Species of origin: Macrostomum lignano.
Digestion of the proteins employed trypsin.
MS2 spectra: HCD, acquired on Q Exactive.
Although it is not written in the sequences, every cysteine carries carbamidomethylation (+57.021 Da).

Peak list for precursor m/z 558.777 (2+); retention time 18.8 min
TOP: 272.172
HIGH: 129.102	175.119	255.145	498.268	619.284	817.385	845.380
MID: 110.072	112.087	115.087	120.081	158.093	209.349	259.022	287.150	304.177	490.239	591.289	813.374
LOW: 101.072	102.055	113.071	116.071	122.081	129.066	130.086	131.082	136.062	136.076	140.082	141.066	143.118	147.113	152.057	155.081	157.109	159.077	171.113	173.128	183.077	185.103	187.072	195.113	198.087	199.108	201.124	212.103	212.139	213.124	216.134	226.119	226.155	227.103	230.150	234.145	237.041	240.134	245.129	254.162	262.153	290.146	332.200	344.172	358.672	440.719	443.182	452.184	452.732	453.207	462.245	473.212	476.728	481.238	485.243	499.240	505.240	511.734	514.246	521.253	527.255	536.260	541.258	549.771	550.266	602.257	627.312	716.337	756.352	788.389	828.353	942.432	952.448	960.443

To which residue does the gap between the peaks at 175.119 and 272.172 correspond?
Here the gap is 97.053, a match for proline (P) with its residue mass of 97.053.

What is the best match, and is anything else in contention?
FRGEEPEPR, probability 99%

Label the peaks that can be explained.
102.055 = E immonium, 112.087 = R-NH3 immonium, 120.081 = F immonium, 157.109 = y1-H2O, 158.093 = y1-NH3, 159.077 = internal-GE-CO, 175.119 = y1, 187.072 = internal-GE, 199.108 = internal-EP-CO, 227.103 = internal-EP, 254.162 = y2-H2O, 255.145 = y2-NH3, 272.172 = y2, 287.150 = b2-NH3, 304.177 = b2, 344.172 = b3-NH3, 358.672 = b6²⁺, 462.245 = a4, 473.212 = b4-NH3, 476.728 = y8-NH3²⁺, 481.238 = y4-NH3, 485.243 = y8²⁺, 490.239 = b4, 498.268 = y4, 549.771 = prec-H2O²⁺, 550.266 = prec-NH3²⁺, 591.289 = a5, 602.257 = b5-NH3, 619.284 = b5, 627.312 = y5, 716.337 = b6, 756.352 = y6, 813.374 = y7, 817.385 = a7, 828.353 = b7-NH3, 845.380 = b7, 942.432 = b8, 952.448 = y8-NH3

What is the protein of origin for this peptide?
Sulfurtransferase (A0A1I8GYW8), residues 194 to 202; the same sequence is also encoded elsewhere (other genes: 3).

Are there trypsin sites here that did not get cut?
1 left uncut: after R2.

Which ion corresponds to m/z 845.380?
Assignment for m/z 845.380: b7, i.e. the first 7 residues (FRGEEPE), charge 1+.